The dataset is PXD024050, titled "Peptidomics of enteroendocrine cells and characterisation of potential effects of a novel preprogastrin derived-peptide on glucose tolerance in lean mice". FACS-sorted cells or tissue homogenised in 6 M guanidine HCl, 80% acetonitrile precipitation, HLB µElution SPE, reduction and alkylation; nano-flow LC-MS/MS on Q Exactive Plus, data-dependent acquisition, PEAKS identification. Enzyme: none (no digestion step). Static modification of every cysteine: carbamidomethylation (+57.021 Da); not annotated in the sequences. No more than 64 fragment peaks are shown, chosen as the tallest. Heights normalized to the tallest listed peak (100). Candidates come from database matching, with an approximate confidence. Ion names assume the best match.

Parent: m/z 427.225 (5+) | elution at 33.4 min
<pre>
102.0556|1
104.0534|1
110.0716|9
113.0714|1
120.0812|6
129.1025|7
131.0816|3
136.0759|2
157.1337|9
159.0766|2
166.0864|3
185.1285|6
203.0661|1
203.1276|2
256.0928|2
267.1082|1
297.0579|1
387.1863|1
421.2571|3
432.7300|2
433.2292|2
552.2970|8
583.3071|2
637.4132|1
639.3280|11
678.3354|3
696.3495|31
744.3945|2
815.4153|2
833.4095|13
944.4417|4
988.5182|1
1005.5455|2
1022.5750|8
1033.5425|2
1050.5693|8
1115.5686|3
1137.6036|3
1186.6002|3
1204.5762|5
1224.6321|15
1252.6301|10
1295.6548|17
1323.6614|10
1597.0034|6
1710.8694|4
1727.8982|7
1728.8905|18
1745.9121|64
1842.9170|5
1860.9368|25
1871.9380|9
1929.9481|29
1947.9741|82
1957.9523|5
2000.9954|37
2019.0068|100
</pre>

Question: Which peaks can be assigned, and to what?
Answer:
166.0864 y1
421.2571 y3
552.2970 y4
639.3280 y5
696.3495 y6
833.4095 y7
1204.5762 y10
1745.9121 y14
1860.9368 y15
1947.9741 y16
2019.0068 y17
185.1285 b2
387.1863 b4
678.3354 y6-H2O
944.4417 y8-H2O
1727.8982 y14-H2O
1728.8905 y14-NH3
1842.9170 y15-H2O
1929.9481 y16-H2O
2000.9954 y17-H2O
157.1337 a2
131.0816 internal-AS-CO
159.0766 internal-AS
203.0661 internal-SD
267.1082 internal-EH
102.0556 immonium E
104.0534 immonium M
110.0716 immonium H
120.0812 immonium F

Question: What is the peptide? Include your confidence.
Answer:
* LASDKREKIEEHGSMRVF - 99%